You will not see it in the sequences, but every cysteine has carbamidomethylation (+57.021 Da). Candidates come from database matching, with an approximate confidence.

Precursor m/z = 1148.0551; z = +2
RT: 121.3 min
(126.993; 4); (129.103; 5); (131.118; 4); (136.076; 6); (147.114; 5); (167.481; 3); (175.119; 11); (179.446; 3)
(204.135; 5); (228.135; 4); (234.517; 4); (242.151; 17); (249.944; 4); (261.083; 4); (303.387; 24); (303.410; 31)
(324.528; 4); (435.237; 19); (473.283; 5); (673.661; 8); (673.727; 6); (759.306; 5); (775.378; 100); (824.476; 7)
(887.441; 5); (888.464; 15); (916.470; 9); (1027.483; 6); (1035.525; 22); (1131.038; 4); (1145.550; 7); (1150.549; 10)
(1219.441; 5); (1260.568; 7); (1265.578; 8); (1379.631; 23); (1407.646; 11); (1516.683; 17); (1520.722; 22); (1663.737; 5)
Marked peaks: 175.119 = y1+; 435.237 = y3+; 775.378 = y6+; 888.464 = y7+; 1035.525 = y8+; 1150.549 = y9+; 1265.578 = y10+; 1379.631 = y11+; 1516.683 = y12+; 1663.737 = y13+; 1027.483 = y17++; 242.151 = b2+; 916.470 = b8+; 1145.550 = b10+; 1260.568 = b11+; 1407.646 = b12+; 1520.722 = b13+; 228.135 = internal-LGG; 136.076 = imm(Y)
Peptide: LQLGGYFHNDDFIPNEPYR (very strong)
Mods: none
Chemical formula: C106H147N27O31
Theoretical neutral mass: 2294.0756 Da
Error: +8.7 ppm
Intensity explained: 69%
Cleavages seen: 11 of 18

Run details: Source species: Drosophila melanogaster. Digestion protease: trypsin. The fragmentation method was HCD.